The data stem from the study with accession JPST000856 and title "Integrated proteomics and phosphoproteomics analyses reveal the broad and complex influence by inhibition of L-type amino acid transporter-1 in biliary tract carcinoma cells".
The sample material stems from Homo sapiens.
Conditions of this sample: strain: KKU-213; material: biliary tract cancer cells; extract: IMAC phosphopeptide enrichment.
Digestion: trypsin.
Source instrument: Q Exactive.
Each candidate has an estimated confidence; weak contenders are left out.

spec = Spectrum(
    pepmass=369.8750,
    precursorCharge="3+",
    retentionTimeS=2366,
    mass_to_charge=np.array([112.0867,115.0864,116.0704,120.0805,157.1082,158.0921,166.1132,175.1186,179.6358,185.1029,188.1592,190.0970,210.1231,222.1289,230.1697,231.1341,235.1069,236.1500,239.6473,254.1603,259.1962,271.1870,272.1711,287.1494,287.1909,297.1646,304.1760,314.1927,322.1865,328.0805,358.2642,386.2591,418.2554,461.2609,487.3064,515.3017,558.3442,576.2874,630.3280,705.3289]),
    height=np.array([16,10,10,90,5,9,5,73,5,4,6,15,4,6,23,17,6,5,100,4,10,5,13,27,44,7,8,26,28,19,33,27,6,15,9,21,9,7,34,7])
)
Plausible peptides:
  [TMT6plex]-GVEDFRR, 0.99
Chemical formula: C45[13C]4H79N14[15N]O14 | Error: -0.3 ppm | Neutral mass: 1106.603 Da | Peptide ends: one end was not made by the enzyme
Annotated peaks: R-NH3 immonium at 112.0867, F immonium at 120.0805, y1-H2O at 157.1082, y1-NH3 at 158.0921, y2²⁺ at 166.1132, y1 at 175.1186, cleaved tag at 230.1697, y3-NH3²⁺ at 231.1341, y3²⁺ at 239.6473, a1 at 259.1962, b1 at 287.1909, int(FR) at 304.1760, y2-NH3 at 314.1927, a2 at 358.2642, b2 at 386.2591, y3-NH3 at 461.2609, a3 at 487.3064, b3 at 515.3017, y4-NH3 at 576.2874, b4 at 630.3280, y5-NH3 at 705.3289